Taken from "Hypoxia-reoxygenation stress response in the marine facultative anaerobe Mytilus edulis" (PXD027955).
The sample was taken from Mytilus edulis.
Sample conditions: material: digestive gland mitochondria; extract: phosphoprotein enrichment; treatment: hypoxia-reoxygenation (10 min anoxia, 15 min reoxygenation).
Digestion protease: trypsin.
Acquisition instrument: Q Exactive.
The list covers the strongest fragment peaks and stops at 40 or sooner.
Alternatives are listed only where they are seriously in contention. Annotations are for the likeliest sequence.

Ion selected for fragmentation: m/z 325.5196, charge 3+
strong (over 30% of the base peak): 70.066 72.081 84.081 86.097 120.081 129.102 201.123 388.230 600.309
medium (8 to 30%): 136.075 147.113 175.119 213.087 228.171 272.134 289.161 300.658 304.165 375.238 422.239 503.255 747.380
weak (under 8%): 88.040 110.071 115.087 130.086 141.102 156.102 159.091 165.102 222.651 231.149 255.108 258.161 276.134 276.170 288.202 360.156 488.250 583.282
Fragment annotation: y1 = 175.119 | y2 = 289.161 | y3 = 388.230 | y4 = 503.255 | y5 = 600.309 | y5++ = 300.658 | y6 = 747.380 | b2 = 228.171 | b3 = 375.238 | y2-NH3 = 272.134 | y5-NH3 = 583.282 | internal PD = 213.087 | internal KF = 276.170 | internal FPD = 360.156 | internal KFPD = 488.250 | immonium P = 70.066 | immonium V = 72.081 | immonium K-NH3 = 84.081 | immonium D = 88.040 | immonium F = 120.081
Assignment: VKFPDVNR - 0.99
Modified residues: none
Molecular formula: C44H71N13O12
Monoisotopic mass: 973.5345 Da
Precursor error: +2.5 ppm
Bond coverage: 6 of 7
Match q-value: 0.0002
Taxon: Mytilus edulis
Residues the ladder does not order: V1-K2